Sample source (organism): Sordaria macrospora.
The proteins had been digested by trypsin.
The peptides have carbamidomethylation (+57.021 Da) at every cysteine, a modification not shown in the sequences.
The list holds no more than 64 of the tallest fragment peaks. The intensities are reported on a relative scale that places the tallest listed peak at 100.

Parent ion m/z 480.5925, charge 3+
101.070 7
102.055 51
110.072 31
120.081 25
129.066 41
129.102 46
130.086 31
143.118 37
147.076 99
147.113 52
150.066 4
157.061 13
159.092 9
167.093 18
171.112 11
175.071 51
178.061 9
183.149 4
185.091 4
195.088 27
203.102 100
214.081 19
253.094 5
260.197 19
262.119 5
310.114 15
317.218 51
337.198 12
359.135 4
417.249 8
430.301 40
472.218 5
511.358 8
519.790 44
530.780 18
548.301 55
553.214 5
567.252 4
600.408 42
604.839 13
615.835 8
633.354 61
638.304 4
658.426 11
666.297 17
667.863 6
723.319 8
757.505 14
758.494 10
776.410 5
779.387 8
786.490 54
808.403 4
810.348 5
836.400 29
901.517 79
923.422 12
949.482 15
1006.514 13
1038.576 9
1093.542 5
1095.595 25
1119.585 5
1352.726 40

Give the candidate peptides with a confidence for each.
SSGIGHDWGIIGLK 0.99

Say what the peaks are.
147.113 = y1 +K; 260.197 = y2 +L; 317.218 = y3 +G; 430.301 = y4 +I; 600.408 = y6 +GI; 786.490 = y7 +W; 901.517 = y8 +D; 1038.576 = y9 +H; 519.790 = y9²⁺; 1095.595 = y10 +G; 548.301 = y10²⁺; 604.839 = y11²⁺ +I; 633.354 = y12²⁺ +G; 1352.726 = y13 +S; 175.071 = b2 +SS; 129.102 = y1-H2O; 130.086 = y1-NH3; 667.863 = y13-H2O²⁺; 157.061 = b2-H2O; 214.081 = b3-H2O; 147.076 = a2; 143.118 = int. GI-CO; 167.093 = int. GH-CO; 171.112 = int. GI; 195.088 = int. GH; 253.094 = int. HD; 310.114 = int. GHD; 359.135 = int. DWG; 472.218 = int. DWGI; 110.072 = immonium H; 159.092 = immonium W

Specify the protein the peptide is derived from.
aldehyde dehydrogenase (NAD(+)) (SMACR_07270, A0A8S8ZUA3), residues 457 to 470.

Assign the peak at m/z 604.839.
At m/z 604.839 the ion is y11²⁺, which denotes the last 11 residues (IGHDWGIIGLK), charge 2+.

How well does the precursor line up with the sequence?
Error in ppm: -0.8 (calculated m/z 480.5929).